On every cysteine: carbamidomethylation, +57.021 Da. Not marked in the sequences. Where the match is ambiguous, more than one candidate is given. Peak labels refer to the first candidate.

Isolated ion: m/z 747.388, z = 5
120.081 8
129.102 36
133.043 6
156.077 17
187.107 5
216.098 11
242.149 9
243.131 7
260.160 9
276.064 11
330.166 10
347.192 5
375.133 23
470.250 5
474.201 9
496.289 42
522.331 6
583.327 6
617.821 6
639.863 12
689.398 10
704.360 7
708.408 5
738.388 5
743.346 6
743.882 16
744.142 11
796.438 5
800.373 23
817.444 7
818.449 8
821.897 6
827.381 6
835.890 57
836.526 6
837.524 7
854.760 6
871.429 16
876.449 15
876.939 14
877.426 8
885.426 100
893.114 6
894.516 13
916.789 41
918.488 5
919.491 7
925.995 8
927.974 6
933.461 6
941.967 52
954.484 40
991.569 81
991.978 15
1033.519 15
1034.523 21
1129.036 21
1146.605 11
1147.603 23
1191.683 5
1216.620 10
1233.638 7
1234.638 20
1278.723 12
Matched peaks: 156.08 [y1 +H], 470.25 [y3 +WK], 583.33 [y4 +I], 894.52 [y7 +PTI], 991.57 [y8 +P], 496.29 [y8++], 1191.68 [y10 +SL], 1278.72 [y11 +S], 639.86 [y11++], 689.40 [y12++ +V], 796.44 [y14++ +DV], 876.45 [y15++ +C], 926.00 [y16++ +V], 800.37 [b14++], 835.89 [b15++ +A], 885.43 [b16++ +V], 941.97 [b17++ +I], 1129.04 [b20++ +VCD], 827.38 [b15-NH3++], 933.46 [b17-NH3++], 187.11 [internal-VS], 276.06 [internal-CD], 375.13 [internal-VCD], 474.20 [internal-VCDV], 522.33 [internal-PPTII], 708.41 [internal-PPTIIW], 120.08 [Imm-F], 133.04 [Imm-C(cam)]
Proposed peptides:
- KNAPTPQEFREGEDAVIVCDVVSSLPPTIIWKH (prob. 90%)
Modified residues: only the fixed ones
Elemental formula: C167H262N44O51S
Explained intensity: 56%
Backbone bonds with an ion: 15 of 32
From protein: Neural cell adhesion molecule 1 (NCAM1, P13591)
Measured neutral mass: 3731.904 Da
Looks chimeric with: KIGEEFLTDLSQL, 2+, precursor 746.90. Ions: 260.16 [y2], 347.19 [y3], 704.36 [b6], 817.44 [b7], 918.49 [b8], 1033.52 [b9], 1146.61 [b10], 1233.64 [b11]

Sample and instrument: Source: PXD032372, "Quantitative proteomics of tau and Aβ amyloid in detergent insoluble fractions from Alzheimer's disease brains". The sample was obtained from Homo sapiens. The sample: material: frontal cortex; clinical group: Alzheimer's disease. The protease here was Lys-N. Setup: Orbitrap Eclipse, HCD.